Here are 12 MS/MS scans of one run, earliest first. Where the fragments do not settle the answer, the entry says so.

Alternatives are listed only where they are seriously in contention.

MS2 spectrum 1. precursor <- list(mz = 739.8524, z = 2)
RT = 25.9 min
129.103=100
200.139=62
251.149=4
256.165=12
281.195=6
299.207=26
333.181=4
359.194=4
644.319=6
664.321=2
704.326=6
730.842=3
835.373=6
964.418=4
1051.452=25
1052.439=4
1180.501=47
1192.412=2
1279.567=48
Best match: AKVESEGNTTEGEK - very high
Chemical formula: C59H99N17O27
Mass error: +0.4 ppm
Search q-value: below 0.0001
Assignments: 333.18 [y3], 664.32 [y6], 835.37 [y8], 964.42 [y9], 1051.45 [y10], 1180.50 [y11], 1279.57 [y12], 704.33 [y13^2], 200.14 [b2], 299.21 [b3], 644.32 [b6], 129.10 [y1-18], 281.20 [b3-18], 730.84 [p-18^2]

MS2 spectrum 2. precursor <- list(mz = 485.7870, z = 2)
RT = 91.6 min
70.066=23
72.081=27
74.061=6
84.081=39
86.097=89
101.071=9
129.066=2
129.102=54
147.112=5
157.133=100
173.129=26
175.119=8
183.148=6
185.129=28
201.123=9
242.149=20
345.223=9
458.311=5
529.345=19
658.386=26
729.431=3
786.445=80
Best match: ALGAEAIAVR - very high
Chemical formula: C42H75N13O13
Mass error: -1.3 ppm
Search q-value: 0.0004
Assignments: 175.12 [y1], 345.22 [y3], 458.31 [y4], 529.35 [y5], 658.39 [y6], 729.43 [y7], 786.45 [y8], 185.13 [b2], 242.15 [b3], 157.13 [a2], 101.07 [int GA-28], 129.07 [int GA], 72.08 [imm V], 86.10 [imm L/I]

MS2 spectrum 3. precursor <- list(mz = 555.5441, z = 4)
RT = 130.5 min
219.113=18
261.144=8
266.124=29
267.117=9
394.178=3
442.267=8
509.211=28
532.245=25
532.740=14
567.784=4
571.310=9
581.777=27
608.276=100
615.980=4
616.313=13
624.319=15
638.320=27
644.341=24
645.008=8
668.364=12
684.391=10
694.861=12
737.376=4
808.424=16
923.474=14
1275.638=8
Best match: AGHQDVPKDDVIIEKAEIIE - very high
Chemical formula: C97H159N25O34
Mass error: -0.4 ppm
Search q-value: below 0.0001
Assignments: 261.14 [y2], 266.12 [b3], 394.18 [b4], 509.21 [b5], 608.28 [b6], 532.25 [b10^2], 581.78 [b11^2], 1275.64 [b12], 638.32 [b12^2], 694.86 [b13^2], 923.47 [b17^2], 615.98 [b17^3], 684.39 [y6-18], 442.27 [int IEKA], 668.36 [int PKDDVI]

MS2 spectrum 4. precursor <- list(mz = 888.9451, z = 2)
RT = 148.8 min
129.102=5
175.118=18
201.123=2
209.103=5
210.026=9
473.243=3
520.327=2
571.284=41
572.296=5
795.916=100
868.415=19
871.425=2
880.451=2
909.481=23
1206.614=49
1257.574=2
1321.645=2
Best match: GEIRDPAEPYEVVFR - high
Chemical formula: C80H121N21O25
Mass error: -4.8 ppm
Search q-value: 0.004
Assignments: 175.12 [y1], 520.33 [y4], 909.48 [y7], 1206.61 [y10], 1321.65 [y11], 795.92 [y13^2], 571.28 [b5], 868.42 [b8], 1257.57 [b11]

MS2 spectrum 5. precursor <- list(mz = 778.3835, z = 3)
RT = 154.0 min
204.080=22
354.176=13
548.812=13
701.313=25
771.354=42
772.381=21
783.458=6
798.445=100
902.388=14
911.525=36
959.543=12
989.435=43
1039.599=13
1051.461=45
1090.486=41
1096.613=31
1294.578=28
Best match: RITLGGAELQGFTSMGSDDHIK - high
Chemical formula: C99H161N29O34S
Mass error: -8.3 ppm
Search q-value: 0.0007
Assignments: 771.35 [y7], 902.39 [y8], 989.44 [y9], 1090.49 [y10], 1294.58 [y12], 798.45 [b8], 911.53 [b9], 1039.60 [b10], 1096.61 [b11], 548.81 [b11^2], 772.38 [p-18^3]

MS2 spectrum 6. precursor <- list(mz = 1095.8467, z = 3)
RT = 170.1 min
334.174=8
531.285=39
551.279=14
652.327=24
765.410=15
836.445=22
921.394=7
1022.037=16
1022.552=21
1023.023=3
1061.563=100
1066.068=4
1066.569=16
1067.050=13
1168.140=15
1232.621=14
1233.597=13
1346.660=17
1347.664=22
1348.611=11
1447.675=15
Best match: LGYYYSTAKADDVYDDVNGNPQALTGEAFK - high
Chemical formula: C147H213N35O51
Mass error: +1.0 ppm
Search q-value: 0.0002
Assignments: 551.28 [y5], 652.33 [y6], 765.41 [y7], 836.45 [y8], 1061.56 [y10], 531.29 [y10^2], 1232.62 [y12], 1346.66 [y13], 334.17 [b3], 1348.61 [b12], 1447.68 [b13], 1347.66 [y13 iso1]

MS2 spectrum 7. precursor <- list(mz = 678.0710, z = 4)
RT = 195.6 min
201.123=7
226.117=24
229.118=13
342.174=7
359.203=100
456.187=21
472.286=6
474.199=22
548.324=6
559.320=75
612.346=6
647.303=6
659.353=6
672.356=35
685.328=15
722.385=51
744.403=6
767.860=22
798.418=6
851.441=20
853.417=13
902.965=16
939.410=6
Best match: EFNTIAVDDGIAMGHDGMLYSLPSR - low
Assignments: 359.20 [y3], 472.29 [y4], 559.32 [y5], 722.39 [y6], 767.86 [y14^2], 342.17 [y3-17], 474.20 [b4-18], 201.12 [int SL]

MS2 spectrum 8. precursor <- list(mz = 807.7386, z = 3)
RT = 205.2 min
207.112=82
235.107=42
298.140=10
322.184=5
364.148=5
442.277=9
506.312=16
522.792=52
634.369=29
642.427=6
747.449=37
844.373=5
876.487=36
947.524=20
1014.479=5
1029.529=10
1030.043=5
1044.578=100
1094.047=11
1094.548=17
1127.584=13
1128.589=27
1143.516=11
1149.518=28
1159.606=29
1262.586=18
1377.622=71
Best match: AYEAVTRGEDGIDPAELQALFR - very high
Chemical formula: C106H165N29O36
Mass error: -1.3 ppm
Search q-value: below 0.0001
Assignments: 322.18 [y2], 506.31 [y4], 634.37 [y5], 747.45 [y6], 876.49 [y7], 947.52 [y8], 1044.58 [y9], 522.79 [y9^2], 1159.61 [y10], 1029.53 [y19^2], 1094.05 [y20^2], 235.11 [b2], 364.15 [b3], 1149.52 [b11], 1262.59 [b12], 1377.62 [b13], 207.11 [a2], 298.14 [int PAE], 1094.55 [y20^2 iso1]

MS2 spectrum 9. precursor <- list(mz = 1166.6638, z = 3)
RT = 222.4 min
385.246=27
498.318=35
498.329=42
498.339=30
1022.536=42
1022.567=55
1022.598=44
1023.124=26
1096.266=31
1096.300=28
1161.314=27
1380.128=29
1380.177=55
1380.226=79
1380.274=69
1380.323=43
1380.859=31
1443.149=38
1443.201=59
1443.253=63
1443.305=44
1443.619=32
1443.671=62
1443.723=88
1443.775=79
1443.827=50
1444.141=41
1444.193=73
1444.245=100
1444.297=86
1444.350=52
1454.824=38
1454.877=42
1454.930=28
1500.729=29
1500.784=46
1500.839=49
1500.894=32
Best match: LVTAIIKPFKLDDVRESLSEIGVQGITVTEVK - low
Assignments: 1022.57 [y19^2], 1380.23 [y25^2], 1444.30 [y26^2], 1500.84 [y27^2], 385.25 [b4], 498.33 [b5], 1454.88 [b13]

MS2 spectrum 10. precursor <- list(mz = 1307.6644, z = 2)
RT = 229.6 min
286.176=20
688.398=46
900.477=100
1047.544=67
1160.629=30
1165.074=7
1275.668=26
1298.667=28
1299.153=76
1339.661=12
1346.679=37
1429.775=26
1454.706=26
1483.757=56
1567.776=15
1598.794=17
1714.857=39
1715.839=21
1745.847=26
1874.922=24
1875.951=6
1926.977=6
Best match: TAILNNLEFDHADIFPDLASIER - very high
Chemical formula: C117H180N30O38
Mass error: +2.6 ppm
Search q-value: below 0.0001
Assignments: 688.40 [y6], 900.48 [y8], 1047.54 [y9], 1160.63 [y10], 1275.67 [y11], 1346.68 [y12], 1483.76 [y13], 1598.79 [y14], 1745.85 [y15], 1165.07 [y20^2], 286.18 [b3], 1339.66 [b12], 1454.71 [b13], 1567.78 [b14], 1714.86 [b15], 1298.67 [p-18^2], 1299.15 [p-17^2]

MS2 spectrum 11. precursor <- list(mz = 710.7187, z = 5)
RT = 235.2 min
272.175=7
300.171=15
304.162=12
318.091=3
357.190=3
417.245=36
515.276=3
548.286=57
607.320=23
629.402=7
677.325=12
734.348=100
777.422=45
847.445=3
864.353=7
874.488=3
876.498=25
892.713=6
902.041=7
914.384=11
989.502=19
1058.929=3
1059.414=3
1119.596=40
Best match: SGGFHFDYDEDSGKWVC[Carbamidomethyl]EKSEELLGEMLER - high
Chemical formula: C154H225N39O54S2
Mass error: +2.0 ppm
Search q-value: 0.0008
Assignments: 304.16 [y2], 417.25 [y3], 548.29 [y4], 677.33 [y5], 734.35 [y6], 847.45 [y7], 914.38 [b16^2], 1058.93 [b18^2]
Further peaks fit a co-eluting peptide: LWGWVGLPTFSR [z=2] - 300.17 [b2], 357.19 [b3], 607.32 [y5], 777.42 [y7], 876.50 [y8], 1119.60 [y10]

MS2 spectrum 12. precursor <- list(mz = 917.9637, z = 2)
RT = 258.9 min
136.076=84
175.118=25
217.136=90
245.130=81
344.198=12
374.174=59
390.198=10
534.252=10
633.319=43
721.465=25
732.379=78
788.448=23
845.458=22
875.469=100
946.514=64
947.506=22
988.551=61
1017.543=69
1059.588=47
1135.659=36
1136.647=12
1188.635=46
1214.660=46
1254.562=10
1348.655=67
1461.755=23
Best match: MLELC[Carbamidomethyl]EALSSLGAWVR - very high
Chemical formula: C80H131N21O24S2
Mass error: +0.6 ppm
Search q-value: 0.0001
Assignments: 175.12 [y1], 788.45 [y7], 875.47 [y8], 988.55 [y9], 1059.59 [y10], 1188.64 [y11], 1348.66 [y12], 1461.76 [y13], 245.13 [b2], 374.17 [b3], 217.14 [a2]

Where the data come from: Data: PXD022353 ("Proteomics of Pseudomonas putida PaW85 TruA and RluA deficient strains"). Biological source: Pseudomonas putida KT2440. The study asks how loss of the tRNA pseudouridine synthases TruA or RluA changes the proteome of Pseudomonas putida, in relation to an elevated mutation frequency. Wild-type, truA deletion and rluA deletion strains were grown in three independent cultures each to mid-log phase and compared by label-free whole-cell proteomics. Digestion: trypsin. Measurements were performed with LTQ Orbitrap XL as the instrument.